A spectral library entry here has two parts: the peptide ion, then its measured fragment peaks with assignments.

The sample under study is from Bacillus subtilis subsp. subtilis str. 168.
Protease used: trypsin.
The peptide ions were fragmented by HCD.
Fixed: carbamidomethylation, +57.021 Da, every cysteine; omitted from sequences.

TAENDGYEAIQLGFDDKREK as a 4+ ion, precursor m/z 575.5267
101.071 18 Imm-Q
102.055 25 Imm-E
110.071 14
116.070 29
119.049 9
120.080 42 Imm-F
129.102 66 y1-H2O+
130.086 7 y1-NH3+
132.101 7
136.075 100 Imm-Y
141.102 8
145.096 19 a2+
147.112 9 y1+
157.133 16 AI-CO internal
173.091 20 b2+
177.101 10
183.112 9
185.128 8 AI internal
186.086 7
187.143 17
197.128 14
201.087 11 AE internal
201.122 33
214.154 10 IQ-CO internal
215.138 30
225.122 7
229.117 38
229.154 7
233.148 21
240.133 13
242.149 19 IQ internal
313.185 10 AIQ internal
328.221 9
342.202 9
369.217 8
392.180 7
425.240 12
432.254 13 y3+
443.246 8
497.749 19 y8++
553.185 7
554.289 22 y9++
558.280 7
560.349 29 y4+
561.361 8
571.200 11 b6-NH3+
588.220 9 b6+
609.312 14 y10-H2O++
609.808 40 y10-NH3++
618.320 13 y10++
674.861 9 y11++
675.368 26 y5+
710.378 18 y12++
737.429 11
774.898 9 y13++
790.404 13 y6+
850.517 11
866.396 9
922.509 16
937.463 7 y7+
965.574 14
994.492 41 y8+
1035.584 13
1107.576 20 y9+
Reliability: confident